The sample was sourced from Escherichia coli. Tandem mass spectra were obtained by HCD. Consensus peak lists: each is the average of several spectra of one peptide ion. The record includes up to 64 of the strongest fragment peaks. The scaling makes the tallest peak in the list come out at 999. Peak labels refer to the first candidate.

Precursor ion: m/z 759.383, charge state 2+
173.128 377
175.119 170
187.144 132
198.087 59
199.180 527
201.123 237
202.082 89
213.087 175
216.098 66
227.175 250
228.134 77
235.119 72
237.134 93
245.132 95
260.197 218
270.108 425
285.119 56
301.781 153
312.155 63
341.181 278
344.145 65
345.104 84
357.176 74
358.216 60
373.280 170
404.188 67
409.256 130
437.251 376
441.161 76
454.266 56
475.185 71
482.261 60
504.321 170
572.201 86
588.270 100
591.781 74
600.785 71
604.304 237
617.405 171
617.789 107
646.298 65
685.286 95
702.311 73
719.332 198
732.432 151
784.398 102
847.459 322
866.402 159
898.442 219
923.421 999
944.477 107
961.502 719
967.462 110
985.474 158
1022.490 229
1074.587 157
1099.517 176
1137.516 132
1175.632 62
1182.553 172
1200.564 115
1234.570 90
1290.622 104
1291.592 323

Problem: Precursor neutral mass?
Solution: From (m/z − 1.00728) × 2 we get 1516.751 Da.

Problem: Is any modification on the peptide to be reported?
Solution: No.

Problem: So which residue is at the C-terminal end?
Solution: That is arginine (R).

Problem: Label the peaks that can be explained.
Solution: y1 at 175.119 | a2 at 199.180 | b2 at 227.175 | int GPD at 270.108 | int PDV at 312.155 | y3 at 404.188 | y5 at 604.304 | y11^2+ at 617.789 | y12^2+ at 646.298 | y6-NH3 at 702.311 | y6 at 719.332 | y7 at 866.402 | y8 at 923.421 | y9 at 1022.490 | y10 at 1137.516 | y11 at 1234.570 | y12 at 1291.592

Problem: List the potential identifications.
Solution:
1. LLGPDVGFDSINDR, probability 99%

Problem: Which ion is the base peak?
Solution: The peak at m/z 923.421 comes from y8, that is, the last 8 residues (GFDSINDR), charge 1+.